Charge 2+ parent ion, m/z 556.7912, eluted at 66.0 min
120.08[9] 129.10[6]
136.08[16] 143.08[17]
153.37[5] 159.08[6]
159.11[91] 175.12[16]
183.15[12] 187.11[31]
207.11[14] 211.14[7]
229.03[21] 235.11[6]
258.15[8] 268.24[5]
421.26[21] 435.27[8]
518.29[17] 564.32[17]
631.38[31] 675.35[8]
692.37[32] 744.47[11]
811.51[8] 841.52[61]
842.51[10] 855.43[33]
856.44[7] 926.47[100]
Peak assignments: 926.47 -> y7; 159.11 -> a2; 855.43 -> y6; 692.37 -> y5; 187.11 -> b2; 564.32 -> y4; 175.12 -> y1; 136.08 -> Y immonium; 207.11 -> int(AY-CO); 120.08 -> F immonium; 675.35 -> y5-NH3; 258.15 -> b3; 435.27 -> y3; 235.11 -> int(AY)
Candidates:
1. SVAYQEFLR: almost certain
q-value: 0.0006
Order taken from the database: S1-V2, F7-L8

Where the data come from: The origin of the sample is Homo sapiens. Recorded for this sample: material: frontal cortex; clinical group: Alzheimer's disease. Digested with trypsin. Fragmentation was carried out by HCD, with Orbitrap Eclipse as the instrument.